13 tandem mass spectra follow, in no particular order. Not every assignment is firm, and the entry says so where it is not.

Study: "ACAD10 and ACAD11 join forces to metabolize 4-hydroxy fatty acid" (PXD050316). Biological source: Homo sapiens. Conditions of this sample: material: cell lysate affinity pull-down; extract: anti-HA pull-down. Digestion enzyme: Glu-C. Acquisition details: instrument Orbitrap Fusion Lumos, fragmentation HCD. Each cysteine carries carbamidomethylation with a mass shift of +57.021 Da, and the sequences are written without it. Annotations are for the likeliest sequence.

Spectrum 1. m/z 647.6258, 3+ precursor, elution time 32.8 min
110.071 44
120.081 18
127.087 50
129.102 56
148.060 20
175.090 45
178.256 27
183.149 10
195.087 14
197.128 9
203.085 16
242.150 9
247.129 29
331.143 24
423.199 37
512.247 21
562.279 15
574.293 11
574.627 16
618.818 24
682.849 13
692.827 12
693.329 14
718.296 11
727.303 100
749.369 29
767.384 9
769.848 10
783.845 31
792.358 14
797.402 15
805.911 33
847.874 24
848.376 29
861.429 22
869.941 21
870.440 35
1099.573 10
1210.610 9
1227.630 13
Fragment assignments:
247.129: y2+ +LD
195.087: b2+ +HG
423.199: b4+ +ID
727.303: b14++
783.845: b15++ +L
847.874: b16++ +Q
718.296: b14-H2O++
110.071: imm. H
848.376: b16++ 13C
Proposed peptide: HGIDPTGTYHGDSDLQLD (0.90)
Mass error: +0.4 ppm
Share of listed intensity explained: 34%
Specificity: one end was not made by the enzyme

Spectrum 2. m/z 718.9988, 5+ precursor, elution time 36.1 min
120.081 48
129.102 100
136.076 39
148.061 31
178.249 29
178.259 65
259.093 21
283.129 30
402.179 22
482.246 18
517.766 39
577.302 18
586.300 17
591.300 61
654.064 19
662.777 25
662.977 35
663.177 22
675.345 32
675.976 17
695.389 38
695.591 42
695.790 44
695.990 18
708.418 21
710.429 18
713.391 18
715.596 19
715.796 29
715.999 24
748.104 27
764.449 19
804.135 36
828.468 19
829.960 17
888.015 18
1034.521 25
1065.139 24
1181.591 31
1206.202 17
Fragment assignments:
283.129: y2+ +YT
888.015: y16++
748.104: y20+++
804.135: y22+++ +PA
482.246: b8++
1034.521: b9+ +A
517.766: b9++
1181.591: b10+ +F
591.300: b10++
675.345: b12++ +PA
715.596: precursor-NH3^5
120.081: imm. F
136.076: imm. Y
715.796: precursor-NH3^5 13C
715.999: precursor-NH3^5 13C2
Proposed peptide: FKCRVNSAAFPAPIEKTISKTKGRPKAPQVYT (0.60) or something unlisted (0.40)

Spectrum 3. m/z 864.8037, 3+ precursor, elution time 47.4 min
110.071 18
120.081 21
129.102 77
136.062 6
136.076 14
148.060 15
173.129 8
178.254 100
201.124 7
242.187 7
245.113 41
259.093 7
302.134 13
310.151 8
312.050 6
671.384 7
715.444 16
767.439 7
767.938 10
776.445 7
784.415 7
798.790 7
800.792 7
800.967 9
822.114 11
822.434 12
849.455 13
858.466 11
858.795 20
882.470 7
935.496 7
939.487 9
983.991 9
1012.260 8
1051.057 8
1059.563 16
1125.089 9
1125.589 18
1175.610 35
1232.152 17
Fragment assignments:
148.060: y1+ +E
715.444: y6+
767.439: y13++
1059.563: y18++
1125.089: y19++ +M
1175.610: y20++ +T
1232.152: y21++ +L
242.187: b2+ +KL
1051.057: y18-NH3++
858.466: precursor-H2O+++
858.795: precursor-NH3+++
136.076: imm. Y
767.938: y13++ 13C
1125.589: y19++ 13C
Proposed peptide: KLTMQNLNDRLASYLDKVRALE as its M+1 isotope (0.75) or KITMQNLNDRLASYLDKVRALE as its M+1 isotope (0.15)

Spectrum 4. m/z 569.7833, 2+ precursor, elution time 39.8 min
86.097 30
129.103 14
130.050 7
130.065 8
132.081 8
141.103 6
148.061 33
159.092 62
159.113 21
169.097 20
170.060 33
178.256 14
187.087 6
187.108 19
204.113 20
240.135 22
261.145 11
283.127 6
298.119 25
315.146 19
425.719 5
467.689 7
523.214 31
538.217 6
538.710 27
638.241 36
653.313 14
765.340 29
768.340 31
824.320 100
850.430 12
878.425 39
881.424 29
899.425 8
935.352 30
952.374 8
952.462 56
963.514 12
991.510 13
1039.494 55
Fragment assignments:
148.061: y1+ +E
261.145: y2+ +I
653.313: y5+ +QE[+21.9819]I
768.340: y6+ +D
881.424: y7+ +L
952.462: y8+ +A
1039.494: y9+ +S
187.108: b2+ +VS
765.340: b7+
878.425: b8+ +I
991.510: b9+ +I
130.050: y1-H2O+
169.097: b2-H2O+
240.135: b3-H2O+
159.113: a2+
850.430: a8+
963.514: a9+
86.097: imm. L/I
Proposed peptide: VSALDQEIIE plus a sodium ion in place of a proton (+21.982 Da), site not determined (0.90)

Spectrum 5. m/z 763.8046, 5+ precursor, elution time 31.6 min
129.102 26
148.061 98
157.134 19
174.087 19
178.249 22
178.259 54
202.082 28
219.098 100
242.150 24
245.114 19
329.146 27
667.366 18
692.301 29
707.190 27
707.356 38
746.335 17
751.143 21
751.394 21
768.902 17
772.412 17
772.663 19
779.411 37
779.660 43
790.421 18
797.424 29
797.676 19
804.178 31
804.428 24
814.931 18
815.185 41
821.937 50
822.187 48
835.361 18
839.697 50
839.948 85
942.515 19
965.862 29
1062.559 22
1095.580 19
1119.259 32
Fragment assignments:
148.061: y1+ +E
219.098: y2+ +A
751.394: y8+
797.424: b8+
779.411: b8-H2O+
Proposed peptide: TVQNGPVTPPMPPPPPPPPPPPPPPPPPPPPPLPGPAAE as its M+1 isotope (0.35) or TVQN[+0.9840]GPVTPPMPPPPPPPPPPPPPPPPPPPPPLPGPAAE (0.25) or something unlisted (0.40)

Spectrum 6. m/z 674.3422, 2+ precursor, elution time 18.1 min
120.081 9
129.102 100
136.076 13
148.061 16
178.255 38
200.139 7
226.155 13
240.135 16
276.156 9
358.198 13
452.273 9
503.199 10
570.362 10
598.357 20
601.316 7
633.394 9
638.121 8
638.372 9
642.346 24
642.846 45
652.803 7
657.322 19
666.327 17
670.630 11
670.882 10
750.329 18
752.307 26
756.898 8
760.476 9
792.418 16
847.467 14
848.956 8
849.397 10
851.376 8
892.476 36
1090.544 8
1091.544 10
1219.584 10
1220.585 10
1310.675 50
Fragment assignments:
148.061: y1+ +E
750.329: y6+
849.397: y7+ +V
1090.544: y9+ +QI
1219.584: y10+ +E
598.357: b5+
240.135: b2-H2O+
452.273: b8-NH3++
570.362: a5+
1091.544: y9+ 13C
1220.585: y10+ 13C
Proposed peptide: KEQIVPKPEEE + a sodium ion in place of a proton (+21.982 Da) (site open) (0.90)

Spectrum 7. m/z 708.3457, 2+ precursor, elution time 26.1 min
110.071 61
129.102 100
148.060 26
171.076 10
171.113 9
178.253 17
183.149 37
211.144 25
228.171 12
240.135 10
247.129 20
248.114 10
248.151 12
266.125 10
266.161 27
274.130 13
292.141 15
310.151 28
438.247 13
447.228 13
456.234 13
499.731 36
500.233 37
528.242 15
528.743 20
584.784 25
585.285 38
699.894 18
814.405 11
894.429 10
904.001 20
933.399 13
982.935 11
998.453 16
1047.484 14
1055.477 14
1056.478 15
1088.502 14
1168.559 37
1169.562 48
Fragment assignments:
148.060: y1+ +E
247.129: y2+ +V
171.113: b2+ +IG
1168.559: b12+
584.784: b12++
585.285: b12++ 13C
1169.562: b12+ 13C
Proposed peptide: IGPDGRVTGEADVE as its M+1 isotope (0.50) or something unlisted (0.50)

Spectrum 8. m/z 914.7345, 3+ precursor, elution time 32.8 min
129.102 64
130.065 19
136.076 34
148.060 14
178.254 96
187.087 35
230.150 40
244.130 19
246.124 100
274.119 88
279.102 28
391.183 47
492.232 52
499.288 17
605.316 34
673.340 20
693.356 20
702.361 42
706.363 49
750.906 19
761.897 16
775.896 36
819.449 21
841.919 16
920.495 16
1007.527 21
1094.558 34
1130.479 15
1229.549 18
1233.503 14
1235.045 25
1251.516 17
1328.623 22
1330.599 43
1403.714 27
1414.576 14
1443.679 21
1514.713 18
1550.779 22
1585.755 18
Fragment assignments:
148.060: y1+ +E
391.183: y3+ +KD
492.232: y4+ +T
605.316: y5+ +L
706.363: y6+ +T
819.449: y7+ +L
920.495: y8+ +T
1007.527: y9+ +S
1094.558: y10+ +S
1328.623: y12+ +SM[+15.9949]
1235.045: y22++
274.119: b2+ +SW
1251.516: b11+
1414.576: b12+ +Y
187.087: y3-H2O++
1233.503: b11-H2O+
246.124: a2+
230.150: internal TK
244.130: internal KD
136.076: imm. Y
Proposed peptide: SWTDQDSKDSTYSM[+15.9949]SSTLTLTKDE (0.99)
Mass error: -1.6 ppm
Share of listed intensity explained: 55%
Specificity: one end was not made by the enzyme

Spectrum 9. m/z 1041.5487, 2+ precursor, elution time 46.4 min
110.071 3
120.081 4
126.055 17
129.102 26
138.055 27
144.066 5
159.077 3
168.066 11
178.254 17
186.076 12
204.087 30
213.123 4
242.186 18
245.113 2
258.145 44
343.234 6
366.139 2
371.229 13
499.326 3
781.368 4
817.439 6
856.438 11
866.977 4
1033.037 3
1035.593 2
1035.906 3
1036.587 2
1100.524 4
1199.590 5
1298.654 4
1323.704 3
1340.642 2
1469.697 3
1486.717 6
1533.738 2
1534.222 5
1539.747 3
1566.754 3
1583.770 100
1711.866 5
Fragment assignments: none
Proposed peptide: not identified

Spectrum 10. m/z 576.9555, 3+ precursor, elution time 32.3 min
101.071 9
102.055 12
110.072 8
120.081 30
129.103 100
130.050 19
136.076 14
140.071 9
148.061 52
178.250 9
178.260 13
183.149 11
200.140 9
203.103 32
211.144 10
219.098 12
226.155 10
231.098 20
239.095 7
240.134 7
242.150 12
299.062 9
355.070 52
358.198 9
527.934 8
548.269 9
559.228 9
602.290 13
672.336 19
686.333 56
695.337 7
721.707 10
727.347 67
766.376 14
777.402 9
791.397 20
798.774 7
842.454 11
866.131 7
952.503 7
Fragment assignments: none
Proposed peptide: not identified

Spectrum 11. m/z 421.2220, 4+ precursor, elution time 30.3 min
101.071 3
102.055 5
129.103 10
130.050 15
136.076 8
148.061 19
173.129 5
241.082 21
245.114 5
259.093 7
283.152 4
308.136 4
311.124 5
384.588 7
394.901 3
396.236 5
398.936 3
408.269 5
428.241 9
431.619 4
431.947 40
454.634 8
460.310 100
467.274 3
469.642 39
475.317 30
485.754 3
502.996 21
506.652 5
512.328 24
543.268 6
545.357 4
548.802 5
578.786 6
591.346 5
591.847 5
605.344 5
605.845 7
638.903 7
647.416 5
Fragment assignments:
148.061: y1+ +E
311.124: y2+ +Y
428.241: y6++
485.754: y7++ +D
543.268: y8++ +D
578.786: y9++ +A
130.050: y1-H2O+
102.055: imm. E
136.076: imm. Y
Proposed peptide: NARLAADDFRLKYE (0.90)
Mass error: +0.3 ppm
Share of listed intensity explained: 16%
Specificity: one end was not made by the enzyme

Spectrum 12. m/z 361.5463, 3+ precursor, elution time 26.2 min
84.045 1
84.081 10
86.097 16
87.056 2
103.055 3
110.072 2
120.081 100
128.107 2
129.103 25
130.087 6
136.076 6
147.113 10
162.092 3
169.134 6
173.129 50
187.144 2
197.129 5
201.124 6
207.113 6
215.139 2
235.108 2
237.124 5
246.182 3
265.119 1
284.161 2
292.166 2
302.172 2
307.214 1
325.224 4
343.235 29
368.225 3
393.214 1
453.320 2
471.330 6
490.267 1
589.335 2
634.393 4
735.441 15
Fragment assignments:
147.113: y1+ +K
246.182: y2+ +V
343.235: y3+ +P
471.330: y4+ +K
634.393: y5+ +Y
735.441: y6+ +T
368.225: y6++
235.108: b2+ +FS
129.103: y1-H2O+
130.087: y1-NH3+
325.224: y3-H2O+
453.320: y4-H2O+
207.113: a2+
169.134: internal PV-CO
173.129: internal SI-CO
187.144: internal IT-CO
197.129: internal PV
201.124: internal SI
215.139: internal IT
237.124: internal TY-CO
265.119: internal TY
284.161: internal SIT-H2O
292.166: internal YK
302.172: internal SIT
393.214: internal TYK
490.267: internal TYKP
84.081: imm. K-NH3
86.097: imm. L/I
120.081: imm. F
136.076: imm. Y
Proposed peptide: FSITYKPVK (0.99)
Mass error: -0.1 ppm
Share of listed intensity explained: 95%
Specificity: one end was not made by the enzyme

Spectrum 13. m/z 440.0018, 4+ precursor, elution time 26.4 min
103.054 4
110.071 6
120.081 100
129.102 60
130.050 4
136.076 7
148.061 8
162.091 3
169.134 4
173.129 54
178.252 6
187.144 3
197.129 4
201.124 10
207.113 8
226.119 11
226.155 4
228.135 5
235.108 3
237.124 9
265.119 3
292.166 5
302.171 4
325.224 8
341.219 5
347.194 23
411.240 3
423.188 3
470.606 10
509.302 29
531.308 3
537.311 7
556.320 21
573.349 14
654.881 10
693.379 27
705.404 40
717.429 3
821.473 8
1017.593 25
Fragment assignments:
556.320: y6+
693.379: y7+ +H
347.194: y7++
821.473: y8+ +K
411.240: y8++
1017.593: y10+ +PV
509.302: y10++
573.349: y11++ +K
654.881: y12++ +Y
705.404: y13++ +T
470.606: y13+++
537.311: y15+++ +SI
235.108: b2+ +FS
228.135: y3-H2O+
207.113: a2+
169.134: internal PV-CO
173.129: internal SI-CO
197.129: internal PV
201.124: internal SI
226.155: internal KP
237.124: internal TY-CO
265.119: internal TY
292.166: internal YK
302.171: internal SIT
325.224: internal KPV
110.071: imm. H
120.081: imm. F
136.076: imm. Y
Proposed peptide: FSITYKPVKHGRPGIG (0.99)
Mass error: -0.2 ppm
Share of listed intensity explained: 80%
Specificity: one end was not made by the enzyme